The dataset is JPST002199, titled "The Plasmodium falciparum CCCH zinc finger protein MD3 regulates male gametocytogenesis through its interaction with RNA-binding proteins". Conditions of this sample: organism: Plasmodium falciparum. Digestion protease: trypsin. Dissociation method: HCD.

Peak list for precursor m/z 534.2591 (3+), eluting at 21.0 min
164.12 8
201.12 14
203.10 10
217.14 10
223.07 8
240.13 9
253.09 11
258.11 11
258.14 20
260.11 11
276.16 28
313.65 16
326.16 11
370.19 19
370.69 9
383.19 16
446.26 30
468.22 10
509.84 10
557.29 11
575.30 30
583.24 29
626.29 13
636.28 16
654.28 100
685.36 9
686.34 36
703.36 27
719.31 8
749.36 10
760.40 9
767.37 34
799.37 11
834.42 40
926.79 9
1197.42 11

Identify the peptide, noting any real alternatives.
TTQHDAIMQEGIEK (confidence 99%)

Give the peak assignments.
203.10: b2
253.09: HD internal
258.11: QE internal
258.14: y2-H2O
260.11: MQ internal
276.16: y2
446.26: y4
468.22: b4
557.29: y5-H2O
575.30: y5
583.24: b5
626.29: a6
636.28: b6-H2O
654.28: b6
685.36: y6-H2O
686.34: y6-NH3
703.36: y6
749.36: b7-H2O
767.37: b7
834.42: y7

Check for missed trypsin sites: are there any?
No, none.

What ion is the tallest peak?
m/z 654.28 is assigned as b6, that is, the first 6 residues (TTQHDA), charge 1+.